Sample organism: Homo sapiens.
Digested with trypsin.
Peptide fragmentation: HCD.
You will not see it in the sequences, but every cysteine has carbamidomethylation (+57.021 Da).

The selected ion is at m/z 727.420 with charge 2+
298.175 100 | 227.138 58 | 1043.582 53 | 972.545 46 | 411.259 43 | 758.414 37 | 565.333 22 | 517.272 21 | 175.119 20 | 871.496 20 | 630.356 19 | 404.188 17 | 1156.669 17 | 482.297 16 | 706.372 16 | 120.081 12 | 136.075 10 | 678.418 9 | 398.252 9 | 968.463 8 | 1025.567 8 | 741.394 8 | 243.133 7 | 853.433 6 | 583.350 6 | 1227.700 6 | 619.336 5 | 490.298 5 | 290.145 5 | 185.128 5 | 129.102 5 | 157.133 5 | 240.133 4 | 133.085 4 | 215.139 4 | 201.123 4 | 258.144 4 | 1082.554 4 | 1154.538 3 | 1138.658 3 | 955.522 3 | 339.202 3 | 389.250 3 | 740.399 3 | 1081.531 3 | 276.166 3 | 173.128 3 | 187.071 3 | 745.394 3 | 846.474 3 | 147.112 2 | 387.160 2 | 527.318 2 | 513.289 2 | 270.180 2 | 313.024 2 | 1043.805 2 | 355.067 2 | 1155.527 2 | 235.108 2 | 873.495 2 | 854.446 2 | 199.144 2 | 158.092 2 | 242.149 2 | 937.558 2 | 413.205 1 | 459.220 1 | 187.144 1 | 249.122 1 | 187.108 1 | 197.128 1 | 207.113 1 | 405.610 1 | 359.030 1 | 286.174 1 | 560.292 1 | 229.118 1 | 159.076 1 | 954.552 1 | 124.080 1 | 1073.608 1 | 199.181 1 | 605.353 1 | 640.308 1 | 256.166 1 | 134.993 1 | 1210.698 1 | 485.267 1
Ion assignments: y1 +R at 175.12, y2 +D at 290.15, y3 +N at 404.19, y4 +I at 517.27, y5 +I at 630.36, y6 +Q at 758.41, y7 +L at 871.50, y8 +T at 972.55, y9 +A at 1043.58, y10 +L at 1156.67, y11 +A at 1227.70, b2 +[Acetyl]-AI at 227.14, b3 +A at 298.18, b4 +L at 411.26, b5 +A at 482.30, b6 +T at 583.35, y1-NH3 at 158.09, y3-NH3 at 387.16, y6-H2O at 740.40, y6-NH3 at 741.39, y8-NH3 at 955.52, y9-H2O at 1025.57, y9-H2O++ at 513.29, y10-H2O at 1138.66, y11-H2O++ at 605.35, b6-H2O at 565.33, b7-H2O at 678.42, a2 at 199.14, a3 at 270.18, int IA-CO at 157.13, int IA at 185.13, int TL-CO at 187.14, int TL-H2O at 197.13, int TL at 215.14, int LQ at 242.15, int ALA at 256.17, int LAT at 286.17
ID: [Acetyl]-AIALATLQIINDR
P(correct): 99%
Alternatives: none found
Chemical formula: C64H112N18O20 | Calculated monoisotopic mass: 1452.8300 Da | Intensity explained: 77% | Taxon: Homo sapiens | Order not shown by the fragments: A1-I2